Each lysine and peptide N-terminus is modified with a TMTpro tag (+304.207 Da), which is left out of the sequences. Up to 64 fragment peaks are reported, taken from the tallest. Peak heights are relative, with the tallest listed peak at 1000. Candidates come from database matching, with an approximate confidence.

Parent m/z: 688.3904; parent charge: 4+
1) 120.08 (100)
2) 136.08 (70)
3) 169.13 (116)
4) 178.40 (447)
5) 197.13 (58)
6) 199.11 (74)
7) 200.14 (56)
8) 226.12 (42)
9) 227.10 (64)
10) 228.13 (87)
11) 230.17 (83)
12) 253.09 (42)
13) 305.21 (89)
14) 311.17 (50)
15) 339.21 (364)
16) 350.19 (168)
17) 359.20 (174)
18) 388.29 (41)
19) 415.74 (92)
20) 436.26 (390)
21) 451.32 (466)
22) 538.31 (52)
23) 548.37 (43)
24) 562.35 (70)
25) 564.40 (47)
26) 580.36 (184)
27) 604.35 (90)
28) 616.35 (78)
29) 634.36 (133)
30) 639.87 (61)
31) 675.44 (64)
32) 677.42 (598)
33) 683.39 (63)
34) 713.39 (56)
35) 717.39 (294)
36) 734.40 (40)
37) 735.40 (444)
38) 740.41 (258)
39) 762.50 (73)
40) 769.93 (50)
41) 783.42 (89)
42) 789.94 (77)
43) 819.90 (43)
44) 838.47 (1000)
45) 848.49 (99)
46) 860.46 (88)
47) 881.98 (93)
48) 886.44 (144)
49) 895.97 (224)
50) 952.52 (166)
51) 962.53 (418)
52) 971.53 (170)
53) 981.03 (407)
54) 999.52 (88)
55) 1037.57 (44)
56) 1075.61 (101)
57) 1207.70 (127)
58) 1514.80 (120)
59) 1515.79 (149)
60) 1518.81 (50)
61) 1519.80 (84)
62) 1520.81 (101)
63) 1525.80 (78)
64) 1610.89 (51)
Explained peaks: none made
Match: none found
Neutral mass: 2749.532 Da

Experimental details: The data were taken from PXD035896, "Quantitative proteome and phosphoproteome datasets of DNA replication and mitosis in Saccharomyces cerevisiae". The biological source of the sample is Saccharomyces cerevisiae. Digest: trypsin. The fragments were produced by HCD.